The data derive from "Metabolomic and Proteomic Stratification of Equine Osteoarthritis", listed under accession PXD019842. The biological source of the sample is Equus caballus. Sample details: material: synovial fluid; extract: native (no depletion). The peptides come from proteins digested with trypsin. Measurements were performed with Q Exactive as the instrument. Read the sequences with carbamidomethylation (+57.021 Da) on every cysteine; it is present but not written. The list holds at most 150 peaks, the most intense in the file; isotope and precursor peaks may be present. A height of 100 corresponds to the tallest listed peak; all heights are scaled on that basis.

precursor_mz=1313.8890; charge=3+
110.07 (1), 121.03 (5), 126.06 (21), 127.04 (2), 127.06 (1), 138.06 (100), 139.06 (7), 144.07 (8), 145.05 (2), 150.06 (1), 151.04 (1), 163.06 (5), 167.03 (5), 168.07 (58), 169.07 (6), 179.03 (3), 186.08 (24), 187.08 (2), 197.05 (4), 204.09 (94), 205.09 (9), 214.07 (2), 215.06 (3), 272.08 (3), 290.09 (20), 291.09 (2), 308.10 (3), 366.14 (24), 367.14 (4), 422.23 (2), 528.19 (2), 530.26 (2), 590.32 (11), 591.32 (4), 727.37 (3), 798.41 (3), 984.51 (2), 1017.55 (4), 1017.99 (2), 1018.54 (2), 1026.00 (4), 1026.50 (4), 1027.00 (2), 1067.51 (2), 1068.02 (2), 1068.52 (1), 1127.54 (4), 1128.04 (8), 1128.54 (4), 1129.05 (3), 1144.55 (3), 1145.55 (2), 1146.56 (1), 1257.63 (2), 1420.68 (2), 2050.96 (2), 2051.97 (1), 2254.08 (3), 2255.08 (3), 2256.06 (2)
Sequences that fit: {"SSLN(+1888.65)QTYICSVAHPASSTK": 0.90}
Formula: C157H255N29O85S
Calculated mass: 3938.6243 Da
Matched intensity: 82%
Protein's organism: Equus caballus
Precursor neutral mass: 3938.645 Da
Stretches of unproven order: S1-Q5, S10-V11, P14-A15, S16-K19
Assignments: oxonium HexNAc fragment = 138.06, oxonium HexNAc = 204.09, oxonium HexNAc-2H2O = 168.07, oxonium HexHexNAc = 366.14, oxonium HexNAc-H2O = 186.08, oxonium NeuGc-H2O = 290.09, y6 = 590.32, oxonium HexNAc 13C = 205.09, oxonium HexNAc fragment = 144.07, oxonium HexNAc fragment 13C = 139.06, oxonium HexNAc-2H2O 13C = 169.07, Y0++ = 1026.00, Y0++ 13C = 1026.50, oxonium HexHexNAc 13C = 367.14, y6 13C = 591.32, oxonium NeuGc = 308.10, y11 = 1144.55, Y1 = 2254.08, y8 = 798.41, y7 = 727.37, Y1 13C = 2255.08, oxonium NeuGc-H2O 13C = 291.09, Y0++ 13C2 = 1027.00, oxonium HexNAc-H2O 13C = 187.08, y13 = 1420.68, y12 = 1257.63, y10 = 984.51, y4 = 422.23, y11 13C = 1145.55, oxonium Hex2HexNAc = 528.19, b5 = 530.26, y11 13C2 = 1146.56